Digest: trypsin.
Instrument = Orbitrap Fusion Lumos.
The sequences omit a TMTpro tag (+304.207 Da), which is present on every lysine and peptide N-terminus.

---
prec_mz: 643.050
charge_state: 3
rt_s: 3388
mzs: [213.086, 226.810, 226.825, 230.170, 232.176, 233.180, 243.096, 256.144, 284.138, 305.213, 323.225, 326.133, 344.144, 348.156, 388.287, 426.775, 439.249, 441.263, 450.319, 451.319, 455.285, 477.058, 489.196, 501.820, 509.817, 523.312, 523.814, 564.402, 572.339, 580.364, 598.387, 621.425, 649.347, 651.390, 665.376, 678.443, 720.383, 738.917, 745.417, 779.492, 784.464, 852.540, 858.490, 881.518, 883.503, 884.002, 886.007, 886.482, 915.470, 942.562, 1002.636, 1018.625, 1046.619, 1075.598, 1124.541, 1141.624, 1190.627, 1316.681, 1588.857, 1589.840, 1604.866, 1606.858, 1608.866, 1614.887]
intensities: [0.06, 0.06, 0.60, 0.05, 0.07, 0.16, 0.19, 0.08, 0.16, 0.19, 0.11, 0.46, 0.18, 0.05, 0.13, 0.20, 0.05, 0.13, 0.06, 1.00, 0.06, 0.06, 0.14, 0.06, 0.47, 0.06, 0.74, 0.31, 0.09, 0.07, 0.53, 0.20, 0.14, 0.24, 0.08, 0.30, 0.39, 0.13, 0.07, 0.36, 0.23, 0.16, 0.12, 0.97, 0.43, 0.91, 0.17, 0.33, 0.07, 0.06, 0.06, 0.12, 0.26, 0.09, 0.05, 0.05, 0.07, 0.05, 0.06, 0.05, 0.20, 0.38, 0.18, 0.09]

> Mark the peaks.
y1 +K 451.319, y2 +F 598.387, y3 +W 784.464, y4 +P 881.518, y4(2+) 441.263, y6 +GH 1075.598, y7 +D 1190.627, b2 +KD 852.540, b2(2+) 426.775, b3(2+) +G 455.285, b4 +H 1046.619, b4(2+) 523.814, b5(2+) +P 572.339, b6(2+) +W 665.376, b7(2+) +F 738.917, a4 1018.625, intact tag 305.213

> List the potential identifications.
1) KDGHPWFK, very strong

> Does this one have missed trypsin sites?
Cleavage was missed after K1, for a total of 1.